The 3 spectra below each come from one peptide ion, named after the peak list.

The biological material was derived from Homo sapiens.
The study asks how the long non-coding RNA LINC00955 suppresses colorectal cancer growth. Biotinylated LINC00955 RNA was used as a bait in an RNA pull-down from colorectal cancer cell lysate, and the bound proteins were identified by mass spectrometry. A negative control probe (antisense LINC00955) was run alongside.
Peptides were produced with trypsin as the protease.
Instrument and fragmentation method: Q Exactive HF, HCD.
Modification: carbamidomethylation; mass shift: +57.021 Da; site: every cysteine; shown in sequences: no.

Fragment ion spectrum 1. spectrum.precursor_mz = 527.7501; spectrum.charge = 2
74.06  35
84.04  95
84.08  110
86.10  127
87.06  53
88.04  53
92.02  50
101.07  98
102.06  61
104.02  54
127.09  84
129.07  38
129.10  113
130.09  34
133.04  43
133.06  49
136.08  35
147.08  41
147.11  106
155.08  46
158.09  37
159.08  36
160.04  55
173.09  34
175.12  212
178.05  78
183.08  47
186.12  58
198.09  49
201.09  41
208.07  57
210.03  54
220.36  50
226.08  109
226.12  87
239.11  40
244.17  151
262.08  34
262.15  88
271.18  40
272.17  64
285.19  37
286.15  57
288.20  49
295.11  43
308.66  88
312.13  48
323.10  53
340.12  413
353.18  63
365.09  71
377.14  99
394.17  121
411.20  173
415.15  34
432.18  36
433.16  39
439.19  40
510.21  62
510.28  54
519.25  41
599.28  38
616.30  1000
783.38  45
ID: (-17.03)-QNNVPQESR (prob. 0.99)
PTMs: cyclisation to pyroglutamate on the N-terminus
Theoretical neutral mass: 1053.4839 Da
Error: +1.6 ppm
Share of listed intensity explained: 52%
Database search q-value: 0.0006
From protein: Mediator of RNA polymerase II transcription subunit 23 (MED23, Q9ULK4)
Location: 745-753
Neutral mass: 1053.486 Da
Order taken from the database: Q1-N2, Q6-E7
Identified fragments: 84.04 -> a1+, 87.06 -> immonium N, 101.07 -> immonium Q, 102.06 -> immonium E, 158.09 -> y1-NH3+, 175.12 -> y1+, 198.09 -> a2+, 208.07 -> b2-H2O+, 226.08 -> b2+, 226.12 -> int PQ, 262.15 -> y2+, 308.66 -> y5++, 312.13 -> a3+, 323.10 -> b3-NH3+, 340.12 -> b3+, 411.20 -> a4+, 439.19 -> b4+, 519.25 -> y4+, 599.28 -> y5-NH3+, 616.30 -> y5+

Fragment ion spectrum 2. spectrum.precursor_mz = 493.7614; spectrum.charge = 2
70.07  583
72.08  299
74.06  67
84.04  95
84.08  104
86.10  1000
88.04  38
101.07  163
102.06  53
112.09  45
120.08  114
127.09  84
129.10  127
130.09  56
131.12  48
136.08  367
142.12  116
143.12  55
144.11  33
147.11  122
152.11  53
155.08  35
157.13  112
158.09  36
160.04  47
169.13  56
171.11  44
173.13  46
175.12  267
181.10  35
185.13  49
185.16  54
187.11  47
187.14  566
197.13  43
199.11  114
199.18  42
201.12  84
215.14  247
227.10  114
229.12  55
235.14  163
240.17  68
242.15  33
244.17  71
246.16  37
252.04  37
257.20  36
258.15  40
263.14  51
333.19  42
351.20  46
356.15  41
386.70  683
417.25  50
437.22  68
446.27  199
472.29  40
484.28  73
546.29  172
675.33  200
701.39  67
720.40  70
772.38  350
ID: LTPEEIER (prob. 0.99)
PTMs: none
Theoretical neutral mass: 985.5080 Da
Error: +0.2 ppm
Share of listed intensity explained: 58%
Neutral mass: 985.508 Da
Order taken from the database: I6-E7
Identified fragments: 70.07 -> immonium P, 74.06 -> immonium T, 84.04 -> immonium E-H2O, 86.10 -> immonium L/I, 102.06 -> immonium E, 112.09 -> immonium R-NH3, 158.09 -> y1-NH3+, 171.11 -> int TP-CO, 175.12 -> y1+, 181.10 -> int TP-H2O, 187.14 -> a2+, 197.13 -> b2-H2O+, 199.11 -> int TP, 215.14 -> b2+, 227.10 -> int PE, 356.15 -> int PEE, 386.70 -> y6++, 417.25 -> y3+, 437.22 -> y7++, 546.29 -> y4+, 675.33 -> y5+, 772.38 -> y6+

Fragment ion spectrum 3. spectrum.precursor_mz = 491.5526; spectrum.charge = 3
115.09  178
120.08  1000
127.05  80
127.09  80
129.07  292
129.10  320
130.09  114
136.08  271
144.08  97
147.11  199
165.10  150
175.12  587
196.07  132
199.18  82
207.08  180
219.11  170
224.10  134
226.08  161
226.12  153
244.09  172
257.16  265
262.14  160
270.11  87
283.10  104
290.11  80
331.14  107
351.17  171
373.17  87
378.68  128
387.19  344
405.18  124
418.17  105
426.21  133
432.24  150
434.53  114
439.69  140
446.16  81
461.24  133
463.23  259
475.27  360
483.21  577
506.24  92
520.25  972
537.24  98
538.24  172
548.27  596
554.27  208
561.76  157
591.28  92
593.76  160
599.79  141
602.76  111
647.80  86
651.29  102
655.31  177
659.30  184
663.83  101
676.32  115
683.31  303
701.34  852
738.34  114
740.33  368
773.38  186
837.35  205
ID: NGPEFEKM(+15.99)TM(+15.99)EK (prob. 0.90)
PTMs: oxidation on M8 and oxidation on M10
Theoretical neutral mass: 1471.6323 Da
Error: +2.5 ppm
Share of listed intensity explained: 19%
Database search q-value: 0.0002
From protein: Calcium homeostasis endoplasmic reticulum protein (CHERP, Q8IWX8)
Location: 26-37
Neutral mass: 1471.636 Da
Order taken from the database: N1-G2, F5-E11
Identified fragments: 120.08 -> immonium F, 129.10 -> y1-H2O+, 130.09 -> y1-NH3+, 144.08 -> a2+, 147.11 -> y1+, 405.18 -> y3-H2O+, 434.53 -> y10+++, 506.24 -> y8-CH4SO++, 538.24 -> y8++, 593.76 -> y9-H2O++, 602.76 -> y9++, 651.29 -> y10++